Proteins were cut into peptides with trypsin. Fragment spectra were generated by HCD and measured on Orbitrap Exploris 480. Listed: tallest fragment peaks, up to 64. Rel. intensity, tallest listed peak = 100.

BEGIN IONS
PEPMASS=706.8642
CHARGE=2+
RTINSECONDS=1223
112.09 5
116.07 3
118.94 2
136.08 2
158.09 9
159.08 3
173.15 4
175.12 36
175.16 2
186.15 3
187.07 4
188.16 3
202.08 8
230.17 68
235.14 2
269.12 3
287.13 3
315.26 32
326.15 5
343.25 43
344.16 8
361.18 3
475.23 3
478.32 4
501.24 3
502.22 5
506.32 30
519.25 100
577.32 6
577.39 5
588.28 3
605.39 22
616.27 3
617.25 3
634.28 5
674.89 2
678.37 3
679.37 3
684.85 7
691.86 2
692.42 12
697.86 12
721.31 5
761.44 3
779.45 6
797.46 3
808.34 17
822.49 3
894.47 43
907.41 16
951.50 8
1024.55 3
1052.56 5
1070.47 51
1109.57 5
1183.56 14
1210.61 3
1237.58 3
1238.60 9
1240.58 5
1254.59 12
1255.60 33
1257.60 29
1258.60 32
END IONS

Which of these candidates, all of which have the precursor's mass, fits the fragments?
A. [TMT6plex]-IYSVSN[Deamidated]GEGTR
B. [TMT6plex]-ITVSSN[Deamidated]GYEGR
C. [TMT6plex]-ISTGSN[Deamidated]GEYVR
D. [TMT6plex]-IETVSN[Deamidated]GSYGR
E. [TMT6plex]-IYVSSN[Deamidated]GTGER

E
The b and y ions that match come to 13 for A, 6 for B, 4 for C, 4 for D and 17 for E.

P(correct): 99%
Ion assignments: 519.25 [y5] | 230.17 [tag ion] | 1070.47 [y10] | 343.25 [b1] | 894.47 [b6] | 175.12 [y1] | 315.26 [a1] | 506.32 [b2] | 605.39 [b3] | 808.34 [y8] | 907.41 [y9] | 697.86 [precursor-H2O 2+] | 692.42 [b4] | 1238.60 [b10] | 158.09 [y1-NH3] | 951.50 [b7] | 344.16 [y3-NH3] | 779.45 [b5] | 1109.57 [b9] | 721.31 [y7] | 577.39 [a3] | 634.28 [y6] | 502.22 [y5-NH3] | 112.09 [immonium R-NH3] | 187.07 [internal GE] | 478.32 [a2] | 616.27 [y6-H2O] | 501.24 [y5-H2O] | 1210.61 [a10] | 361.18 [y3] | 761.44 [b5-H2O] | 159.08 [internal GT] | 287.13 [y2-NH3] | 617.25 [y6-NH3] | 136.08 [immonium Y]